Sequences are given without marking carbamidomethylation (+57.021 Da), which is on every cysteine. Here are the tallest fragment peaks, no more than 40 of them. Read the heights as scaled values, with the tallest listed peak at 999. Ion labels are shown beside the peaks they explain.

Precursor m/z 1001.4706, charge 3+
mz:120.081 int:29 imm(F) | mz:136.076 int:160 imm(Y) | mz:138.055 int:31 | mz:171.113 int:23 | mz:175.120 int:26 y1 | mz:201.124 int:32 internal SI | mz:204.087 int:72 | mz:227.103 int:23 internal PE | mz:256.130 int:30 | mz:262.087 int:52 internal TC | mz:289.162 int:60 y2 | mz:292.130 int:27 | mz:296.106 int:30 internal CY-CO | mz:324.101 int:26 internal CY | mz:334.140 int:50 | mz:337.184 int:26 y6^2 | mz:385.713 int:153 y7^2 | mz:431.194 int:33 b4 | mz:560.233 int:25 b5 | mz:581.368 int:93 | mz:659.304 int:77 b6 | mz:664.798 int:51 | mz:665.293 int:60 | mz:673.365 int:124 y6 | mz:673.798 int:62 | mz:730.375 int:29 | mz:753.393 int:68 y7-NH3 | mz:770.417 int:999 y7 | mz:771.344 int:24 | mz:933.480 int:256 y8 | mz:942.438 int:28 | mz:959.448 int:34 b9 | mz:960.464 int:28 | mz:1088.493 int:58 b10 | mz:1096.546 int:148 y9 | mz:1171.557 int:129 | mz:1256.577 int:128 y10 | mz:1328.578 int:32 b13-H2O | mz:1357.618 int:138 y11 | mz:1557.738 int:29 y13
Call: FGPEEVNSVEGNSVSITCYYPPTSVNR
Conf.: 0.99
Modified residues: only the fixed ones
Calculated monoisotopic mass: 3001.3764 Da
Precursor mass error: +4.5 ppm
Matched intensity: 79%
Backbone bonds with an ion: 14 of 26
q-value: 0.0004
Source protein: Polymeric immunoglobulin receptor (PIGR, P01833)
Protein's organism: Homo sapiens
Measured neutral mass: 3001.390 Da
Cleavage: one end was not made by the enzyme
Residues whose order the peaks leave open: F1-E4, N7-V9, G11-V14, S15-I16, P22-V25

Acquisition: The analysed material came from Homo sapiens. The sample: material: sputum. The sample was digested using trypsin. Data were collected on Q Exactive HF.